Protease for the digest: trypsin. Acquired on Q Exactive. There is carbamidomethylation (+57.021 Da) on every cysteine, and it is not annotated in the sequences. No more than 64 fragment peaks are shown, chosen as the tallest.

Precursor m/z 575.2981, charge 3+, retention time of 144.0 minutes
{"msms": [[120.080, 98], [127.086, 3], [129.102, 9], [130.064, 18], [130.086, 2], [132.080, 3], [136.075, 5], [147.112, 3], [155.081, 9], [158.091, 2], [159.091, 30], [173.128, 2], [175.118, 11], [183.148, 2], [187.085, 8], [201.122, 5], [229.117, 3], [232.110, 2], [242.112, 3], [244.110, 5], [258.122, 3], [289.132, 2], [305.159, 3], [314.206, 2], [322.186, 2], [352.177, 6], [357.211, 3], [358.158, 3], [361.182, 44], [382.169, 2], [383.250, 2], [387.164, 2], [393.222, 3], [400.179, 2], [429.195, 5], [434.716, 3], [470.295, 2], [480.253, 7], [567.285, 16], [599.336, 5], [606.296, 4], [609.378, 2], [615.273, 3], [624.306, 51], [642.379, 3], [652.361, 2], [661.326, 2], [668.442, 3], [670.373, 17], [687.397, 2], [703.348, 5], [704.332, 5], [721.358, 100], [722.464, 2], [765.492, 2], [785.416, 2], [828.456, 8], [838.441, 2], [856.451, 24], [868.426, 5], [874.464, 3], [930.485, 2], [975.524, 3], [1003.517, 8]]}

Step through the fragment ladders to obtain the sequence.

Precursor record: m/z 575.2981 | charge 3+ | neutral mass 1722.872 Da.

The y series goes from the C-terminus, and its starting value is water plus a proton (19.018):
y1 175.118: +156.100 = R
y2 322.186: +147.068 = F
y3 393.222: +71.036 = A
y4 480.253: +87.031 = S
y5 567.285: +87.032 = S
y6 624.306: +57.021 = G
y7 721.358: +97.052 = P
y8 868.426: +147.068 = F
Step from the last y ion to MH+: 855.45 = an open gap

b series from the N-terminal end, starting value H+ (1.007):
b(n) 357.211: +356.204 = an open gap
b(n) 470.295: +113.084 = L/I
b(n) 599.336: +129.041 = E
b(n) 670.373: +71.037 = A
b(n) 856.451: +186.078 = W
b(n) 1003.517: +147.066 = F

What the steps support is <356.204>LEAWFPGSSAFR; they leave the rest open. L stands for leucine or isoleucine, which have the same mass.

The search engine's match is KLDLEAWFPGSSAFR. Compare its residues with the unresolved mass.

KLD weighs 356.206, for the gap of 356.204.
Calculated mass 1722.873 Da; observed 1722.872 Da.

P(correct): 0.99
Labelled peaks: 120.080 -> F immonium | 127.086 -> int PG-28 | 155.081 -> int PG | 158.091 -> y1-17 | 159.091 -> W immonium | 175.118 -> y1 | 201.122 -> int LD-28 | 229.117 -> int LD | 242.112 -> int PGS | 258.122 -> int AW | 305.159 -> y2-17 | 322.186 -> y2 | 352.177 -> y7-18^2+ | 357.211 -> b3 | 358.158 -> int DLE | 361.182 -> y7^2+ | 387.164 -> int EAW | 393.222 -> y3 | 400.179 -> int PGSSA | 429.195 -> int DLEA | 434.716 -> y8^2+ | 470.295 -> b4 | 480.253 -> y4 | 567.285 -> y5 | 599.336 -> b5 | 606.296 -> y6-18 | 624.306 -> y6 | 642.379 -> a6 | 652.361 -> b6-18 | 670.373 -> b6 | 703.348 -> y7-18 | 704.332 -> y7-17 | 721.358 -> y7 | 828.456 -> a7 | 838.441 -> b7-18 | 856.451 -> b7 | 868.426 -> y8 | 975.524 -> a8 | 1003.517 -> b8